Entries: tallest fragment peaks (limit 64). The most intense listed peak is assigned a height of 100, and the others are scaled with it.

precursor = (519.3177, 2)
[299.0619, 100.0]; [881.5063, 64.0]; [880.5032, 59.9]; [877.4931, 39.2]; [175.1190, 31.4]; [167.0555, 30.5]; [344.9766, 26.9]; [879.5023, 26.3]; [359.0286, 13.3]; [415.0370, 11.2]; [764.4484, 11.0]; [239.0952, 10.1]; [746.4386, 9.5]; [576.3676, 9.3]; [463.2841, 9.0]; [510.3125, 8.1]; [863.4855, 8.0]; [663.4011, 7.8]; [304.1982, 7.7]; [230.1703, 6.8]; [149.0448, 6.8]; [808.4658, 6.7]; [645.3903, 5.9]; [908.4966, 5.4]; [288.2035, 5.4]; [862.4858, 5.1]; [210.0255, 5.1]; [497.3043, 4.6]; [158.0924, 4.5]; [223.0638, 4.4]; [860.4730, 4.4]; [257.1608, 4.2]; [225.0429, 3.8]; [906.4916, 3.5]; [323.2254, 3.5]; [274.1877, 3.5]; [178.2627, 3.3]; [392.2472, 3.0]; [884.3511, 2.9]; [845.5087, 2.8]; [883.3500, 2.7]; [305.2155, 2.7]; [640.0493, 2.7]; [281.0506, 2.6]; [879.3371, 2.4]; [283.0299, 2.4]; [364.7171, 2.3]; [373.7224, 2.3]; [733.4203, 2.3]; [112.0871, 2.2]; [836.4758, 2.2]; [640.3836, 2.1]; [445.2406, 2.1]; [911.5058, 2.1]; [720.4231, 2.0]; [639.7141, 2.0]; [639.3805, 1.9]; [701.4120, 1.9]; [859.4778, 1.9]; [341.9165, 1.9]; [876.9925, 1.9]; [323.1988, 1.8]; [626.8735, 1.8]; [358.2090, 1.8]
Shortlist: {"[TMTpro]-SALSTVR": "50%", "[TMTpro]-SAISTVR": "50%"}
I/L variants: identical fragment masses.
Measured neutral mass: 1036.621 Da
Identified fragments (first sequence): 112.0871 -> R-NH3 immonium, 158.0924 -> y1-NH3, 175.1190 -> y1, 257.1608 -> y2-NH3, 274.1877 -> y2, 305.2155 -> tag ion, 358.2090 -> y3-NH3, 392.2472 -> b1, 445.2406 -> y4-NH3, 463.2841 -> b2, 510.3125 -> p-H2O++, 576.3676 -> b3, 645.3903 -> b4-H2O, 663.4011 -> b4, 746.4386 -> b5-H2O, 764.4484 -> b5, 845.5087 -> b6-H2O

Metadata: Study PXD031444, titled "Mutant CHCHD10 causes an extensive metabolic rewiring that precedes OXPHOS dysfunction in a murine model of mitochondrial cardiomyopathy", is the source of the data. Sample origin: Mus musculus. Experimental condition: material: heart. The protease here was trypsin. Acquisition: HCD on Orbitrap Fusion Lumos.